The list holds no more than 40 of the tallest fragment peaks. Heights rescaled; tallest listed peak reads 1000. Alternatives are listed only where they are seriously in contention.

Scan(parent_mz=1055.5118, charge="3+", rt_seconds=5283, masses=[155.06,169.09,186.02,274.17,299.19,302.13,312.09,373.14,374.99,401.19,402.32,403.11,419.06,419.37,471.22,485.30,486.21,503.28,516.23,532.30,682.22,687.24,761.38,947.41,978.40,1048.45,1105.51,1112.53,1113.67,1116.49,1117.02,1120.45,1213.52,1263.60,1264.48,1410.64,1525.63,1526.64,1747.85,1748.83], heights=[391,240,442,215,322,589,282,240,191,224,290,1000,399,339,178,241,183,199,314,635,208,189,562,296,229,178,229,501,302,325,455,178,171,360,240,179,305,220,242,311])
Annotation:
y_4 503.28
y_10 1112.53
y_11 1213.52
y_15 1747.85
y_19^2 1117.02
y_4-H2O 485.30
y_6 or b_6 687.24
y_10 M+1 1113.67
y_15 M+1 1748.83
What it could be:
1. C(+57.02)VC(+57.02)LPGFVPSD(+57.02)KPNYC(+57.02)TPLNTALNLEK 0.20
2. C(+57.02)VC(+57.02)LPGFVPSDK(+57.02)PNYC(+57.02)TPLNTALNLEK 0.15
3. something unlisted 0.65
Too few site-determining ions to place the modification firmly.

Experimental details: Digestion enzyme: trypsin. Fragment ions were generated by HCD. Fragment tolerance: 0.5 m/z.